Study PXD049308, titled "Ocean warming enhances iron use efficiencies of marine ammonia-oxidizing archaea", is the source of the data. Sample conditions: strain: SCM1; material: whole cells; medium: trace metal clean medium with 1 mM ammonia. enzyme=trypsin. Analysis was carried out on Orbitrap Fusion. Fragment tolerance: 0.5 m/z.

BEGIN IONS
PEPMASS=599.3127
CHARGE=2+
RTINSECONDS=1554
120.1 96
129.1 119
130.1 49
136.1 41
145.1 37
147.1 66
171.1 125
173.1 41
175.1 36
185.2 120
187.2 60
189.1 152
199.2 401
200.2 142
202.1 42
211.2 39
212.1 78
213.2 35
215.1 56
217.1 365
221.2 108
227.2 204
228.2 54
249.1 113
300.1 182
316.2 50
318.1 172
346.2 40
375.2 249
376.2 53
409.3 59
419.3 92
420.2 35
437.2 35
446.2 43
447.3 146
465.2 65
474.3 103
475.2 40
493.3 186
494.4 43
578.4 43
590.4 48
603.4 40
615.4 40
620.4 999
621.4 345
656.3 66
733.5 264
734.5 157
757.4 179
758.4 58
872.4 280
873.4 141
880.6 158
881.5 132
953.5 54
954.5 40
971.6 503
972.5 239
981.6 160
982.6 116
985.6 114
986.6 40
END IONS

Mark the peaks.
  147.1 y_1
  409.3 y_3
  620.4 y_5
  733.5 y_6
  880.6 y_7
  981.6 y_8
  217.1 b_2
  318.1 b_3
  465.2 b_4
  578.4 b_5
  129.1 y_1-H2O
  603.4 y_5-NH3
  199.2 b_2-H2O
  300.1 b_3-H2O
  447.3 b_4-H2O
  189.1 a_2
  437.2 a_4
  590.4 parent-H2O++
  120.1 immonium F
  136.1 immonium Y
  621.4 y_5 isotope
  734.5 y_6 isotope
  982.6 y_8 isotope

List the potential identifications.
TDTFIPNYVK
Certainty: 0.99

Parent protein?
Peptidase S8 and S53 subtilisin kexin sedolisin (Nmar_1545, A9A4Y7), residues 818 to 827.

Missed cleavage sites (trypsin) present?
No.